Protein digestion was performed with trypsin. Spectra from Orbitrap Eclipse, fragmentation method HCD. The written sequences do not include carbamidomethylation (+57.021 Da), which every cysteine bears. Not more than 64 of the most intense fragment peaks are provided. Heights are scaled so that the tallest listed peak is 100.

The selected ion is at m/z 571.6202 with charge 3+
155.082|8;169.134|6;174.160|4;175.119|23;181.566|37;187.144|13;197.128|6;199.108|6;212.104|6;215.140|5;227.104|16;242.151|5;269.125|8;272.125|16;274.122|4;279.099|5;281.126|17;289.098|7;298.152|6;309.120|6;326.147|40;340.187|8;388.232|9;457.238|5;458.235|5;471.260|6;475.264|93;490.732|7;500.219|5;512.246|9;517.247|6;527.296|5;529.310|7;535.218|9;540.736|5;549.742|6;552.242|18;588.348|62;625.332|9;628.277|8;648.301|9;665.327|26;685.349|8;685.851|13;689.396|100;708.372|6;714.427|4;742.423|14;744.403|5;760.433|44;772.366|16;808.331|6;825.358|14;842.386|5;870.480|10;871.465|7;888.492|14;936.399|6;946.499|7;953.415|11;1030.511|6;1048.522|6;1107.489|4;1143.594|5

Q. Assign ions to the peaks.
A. y1 +R = 175.119; y3 +NV = 388.232; y4 +S = 475.264; y5 +I = 588.348; y6 +T = 689.396; y7 +A = 760.433; y8 +Q = 888.492; y9 +C = 1048.522; b2 +GP = 155.082; b3 +G = 212.104; b4 +N = 326.147; b6 +PE = 552.242; b7 +L = 665.327; b8 +C = 825.358; b9 +Q = 953.415; y4-NH3 = 458.235; y7-H2O = 742.423; y8-H2O = 870.480; y8-NH3 = 871.465; y9-H2O = 1030.511; y10-H2O = 1143.594; y12-H2O++ = 685.349; b4-NH3 = 309.120; b6-NH3 = 535.218; b7-NH3 = 648.301; b8-NH3 = 808.331; b11-H2O = 1107.489; a4 = 298.152; internal-TI-CO = 187.144; internal-TI-H2O = 197.128; internal-PE-CO = 199.108; internal-TI = 215.140; internal-PE = 227.104; internal-PGN = 269.125; internal-LC = 274.122; internal-CQ = 289.098; internal-PEL = 340.187; internal-PELC = 500.219; internal-PELCQ = 628.277; y12-H2O++ isotope = 685.851

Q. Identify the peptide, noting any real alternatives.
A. GPGNPELCQATISNVR (secure)

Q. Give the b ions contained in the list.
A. b2, b3, b4, b6, b7, b8 and b9.

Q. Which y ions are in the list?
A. y1, y3, y4, y5, y6, y7, y8 and y9.

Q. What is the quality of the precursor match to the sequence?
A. Calculated m/z 571.6177 implies an error of +4.4 ppm.